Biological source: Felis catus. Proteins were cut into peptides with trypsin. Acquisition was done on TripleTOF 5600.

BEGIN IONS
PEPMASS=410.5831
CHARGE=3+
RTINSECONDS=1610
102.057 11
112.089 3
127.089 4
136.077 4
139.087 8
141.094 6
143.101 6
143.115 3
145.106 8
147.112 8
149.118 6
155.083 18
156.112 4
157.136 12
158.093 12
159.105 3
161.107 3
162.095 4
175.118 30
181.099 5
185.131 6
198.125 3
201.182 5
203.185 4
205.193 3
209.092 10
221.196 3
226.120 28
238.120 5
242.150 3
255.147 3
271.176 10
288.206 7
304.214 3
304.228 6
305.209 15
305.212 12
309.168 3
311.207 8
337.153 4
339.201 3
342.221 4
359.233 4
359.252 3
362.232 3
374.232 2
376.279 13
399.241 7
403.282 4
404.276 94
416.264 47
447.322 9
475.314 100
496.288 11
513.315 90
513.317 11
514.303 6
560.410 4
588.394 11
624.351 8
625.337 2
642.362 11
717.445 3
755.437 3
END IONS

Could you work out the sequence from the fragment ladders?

The 3+ precursor ion, m/z 410.5831, has neutral mass 1228.727 Da.

y series from the C-terminal end, starting value H2O + H+ (19.018):
y1 175.118: +156.100 = R
y2 288.206: +113.088 = L/I
y3 359.233: +71.027 = A
y4 416.264: +57.031 = G
y5 513.315: +97.051 = P
y6 642.362: +129.047 = E
y7 755.437: +113.075 = L/I
What remains between the final y ion and the whole peptide (MH+)? 474.30 = a gap (could be A + V, or G + L/I, after taking off the terminal +304.21, in either order)

b series, N-terminal residue first, counted from a proton (1.007):
b1 404.276: +403.269 = V with the terminal +304.21
b2 475.314: +71.038 = A
b3 588.394: +113.080 = L/I
b4 717.445: +129.051 = E

Peptide matched to the spectrum: [iTRAQ8plex]-VAIEPGALR, computed mass 1228.745 Da. The mass differences alone cannot distinguish L from I.

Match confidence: 90%
Ions assigned:
475.314  b2
404.276  b1
513.315  y5
416.264  y4
175.118  y1
226.120  int PGA
155.083  int PG
376.279  a1
305.212  tag ion
158.093  y1-17
588.394  b3
496.288  y5-17
642.362  y6
271.176  y2-17
447.322  a2
624.351  y6-18
399.241  y4-17
288.206  y2
359.233  y3
560.410  a3
717.445  b4
339.201  int PGAL
242.150  int GAL
755.437  y7
625.337  y6-17